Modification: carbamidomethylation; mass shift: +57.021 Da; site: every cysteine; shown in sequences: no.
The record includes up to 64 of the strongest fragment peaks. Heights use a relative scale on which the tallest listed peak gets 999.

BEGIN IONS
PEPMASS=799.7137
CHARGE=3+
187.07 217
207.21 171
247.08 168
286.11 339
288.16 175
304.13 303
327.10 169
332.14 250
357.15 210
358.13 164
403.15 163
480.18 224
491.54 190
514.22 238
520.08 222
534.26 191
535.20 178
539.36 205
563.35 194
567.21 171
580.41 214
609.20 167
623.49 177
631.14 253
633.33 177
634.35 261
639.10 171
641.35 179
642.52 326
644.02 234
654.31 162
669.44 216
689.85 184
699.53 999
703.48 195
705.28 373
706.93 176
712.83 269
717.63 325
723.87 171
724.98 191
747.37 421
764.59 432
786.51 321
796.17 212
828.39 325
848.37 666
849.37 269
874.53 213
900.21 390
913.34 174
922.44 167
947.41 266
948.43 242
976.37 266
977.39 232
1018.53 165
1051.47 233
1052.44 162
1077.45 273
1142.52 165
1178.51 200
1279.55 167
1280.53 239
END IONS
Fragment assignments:
mz,ion
286.11,b3-H2O+ or y2-H2O+
304.13,y2+ or b3+
403.15,b4+
534.26,y4+
539.36,y9++
633.33,y5+
747.37,y6+
848.37,y7+
849.37,y7+ M+1
976.37,y8+
1077.45,y9+
1178.51,y10+
1279.55,y11+
Likeliest peptide: SSEVSVDETLATTTQTNVETER, probability 0.90
Mass error: +0.1 ppm
Share of listed intensity explained: 23%
Bonds covered: 9 of 21
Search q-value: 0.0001
Protein match: Tetratricopeptide TPR_2 (Tery_3314, Q10ZA6)
Residues: 426-447
Species: Trichodesmium erythraeum
Order taken from the database: S1-V4, S5-A11, E19-R22

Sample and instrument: The biological source of the sample is Trichodesmium erythraeum IMS101. Conditions of this sample: strain: IMS101. Cleavage enzyme: trypsin. MS used: Orbitrap Fusion. Low-resolution MS/MS; allow 0.5 m/z on fragment masses.